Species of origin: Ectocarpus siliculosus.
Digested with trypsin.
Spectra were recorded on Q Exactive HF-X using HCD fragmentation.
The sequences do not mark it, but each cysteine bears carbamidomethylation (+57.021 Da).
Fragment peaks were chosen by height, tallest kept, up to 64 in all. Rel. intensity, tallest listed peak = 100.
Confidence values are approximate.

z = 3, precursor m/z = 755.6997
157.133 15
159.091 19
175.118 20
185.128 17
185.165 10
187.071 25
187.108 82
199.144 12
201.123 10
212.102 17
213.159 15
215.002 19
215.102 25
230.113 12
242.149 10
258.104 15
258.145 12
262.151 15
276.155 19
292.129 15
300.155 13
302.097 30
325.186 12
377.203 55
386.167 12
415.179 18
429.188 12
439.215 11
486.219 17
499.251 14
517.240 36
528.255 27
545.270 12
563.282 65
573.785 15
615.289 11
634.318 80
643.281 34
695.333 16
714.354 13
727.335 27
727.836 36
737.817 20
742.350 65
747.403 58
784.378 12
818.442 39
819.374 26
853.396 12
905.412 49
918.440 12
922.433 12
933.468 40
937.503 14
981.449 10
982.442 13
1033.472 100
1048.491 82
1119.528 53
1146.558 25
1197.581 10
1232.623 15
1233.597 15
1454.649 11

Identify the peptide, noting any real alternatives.
DVYQHVYQLADDALAWTEK
Match confidence: 0.99

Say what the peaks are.
157.133 = internal-LA-CO, 159.091 = imm(W), 185.128 = internal-LA, 187.071 = internal-AD, 187.108 = a2, 215.102 = b2, 242.149 = internal-QL, 258.145 = y2-H2O, 276.155 = y2, 292.129 = internal-YQ, 300.155 = internal-LAD, 302.097 = internal-ADD, 377.203 = y3, 415.179 = internal-LADD, 429.188 = internal-YQH, 517.240 = b8^2, 528.255 = internal-VYQH, 545.270 = y4-H2O, 563.282 = y4, 573.785 = b9^2, 615.289 = a5, 634.318 = y5, 643.281 = b5, 714.354 = a6, 742.350 = b6, 747.403 = y6, 818.442 = y7, 905.412 = b7, 933.468 = y8, 1033.472 = b8, 1048.491 = y9, 1119.528 = y10, 1146.558 = b9, 1232.623 = y11

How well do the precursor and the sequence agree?
+1.0 ppm, based on a calculated m/z of 755.6989.